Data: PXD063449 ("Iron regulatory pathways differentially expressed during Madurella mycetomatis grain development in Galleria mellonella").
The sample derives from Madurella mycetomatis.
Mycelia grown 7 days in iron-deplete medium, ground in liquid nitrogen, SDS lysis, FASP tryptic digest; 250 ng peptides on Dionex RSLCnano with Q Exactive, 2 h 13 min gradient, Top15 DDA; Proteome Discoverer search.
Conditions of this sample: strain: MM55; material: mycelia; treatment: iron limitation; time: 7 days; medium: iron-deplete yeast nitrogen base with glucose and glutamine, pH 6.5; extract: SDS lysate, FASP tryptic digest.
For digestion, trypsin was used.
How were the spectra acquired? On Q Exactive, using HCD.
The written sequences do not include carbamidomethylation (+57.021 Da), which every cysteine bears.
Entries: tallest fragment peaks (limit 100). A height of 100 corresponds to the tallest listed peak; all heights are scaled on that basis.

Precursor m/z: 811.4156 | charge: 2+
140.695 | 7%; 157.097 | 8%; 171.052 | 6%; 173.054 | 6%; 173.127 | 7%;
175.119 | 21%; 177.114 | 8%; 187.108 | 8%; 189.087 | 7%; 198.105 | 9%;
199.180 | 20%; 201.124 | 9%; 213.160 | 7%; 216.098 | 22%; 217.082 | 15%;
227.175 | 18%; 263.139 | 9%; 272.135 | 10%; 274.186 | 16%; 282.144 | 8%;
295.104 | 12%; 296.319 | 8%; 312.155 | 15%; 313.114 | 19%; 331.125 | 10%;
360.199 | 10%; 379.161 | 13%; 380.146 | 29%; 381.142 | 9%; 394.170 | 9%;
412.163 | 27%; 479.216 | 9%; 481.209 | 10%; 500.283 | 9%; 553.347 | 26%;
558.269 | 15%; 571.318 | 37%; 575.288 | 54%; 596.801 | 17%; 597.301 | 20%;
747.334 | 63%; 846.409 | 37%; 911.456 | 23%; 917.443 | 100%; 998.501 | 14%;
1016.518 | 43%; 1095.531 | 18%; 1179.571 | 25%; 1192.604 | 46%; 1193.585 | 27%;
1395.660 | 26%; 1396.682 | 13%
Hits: {"ILSEYVAVGDNTANR": "firm"}
Modified residues: none; Elemental formula: C69H112N20O25; Monoisotopic mass: 1620.8107 Da; Explained intensity: 60%; Backbone bonds with an ion: 9 of 14; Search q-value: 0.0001; Taxon: Madurella mycetomatis
Fragment matches:
y(9): 917.443
y(7): 747.334
y(5): 575.288
y(10): 1016.518
y(8): 846.409
int SEY: 380.146
y(13): 1395.660
y(11): 1179.571
int NT: 216.098
y(1): 175.119
a(2): 199.180
int DNT-H2O: 313.114
b(2): 227.175
y(5)-NH3: 558.269
int SE: 217.082
y(10)-H2O: 998.501
y(3): 360.199
int DNT: 331.125
y(2)-NH3: 272.135
int YV: 263.139
int LS: 201.124
int SEYV: 479.216
int VG: 157.097
int LS-CO: 173.127
int SE-CO: 189.087
int GD: 173.054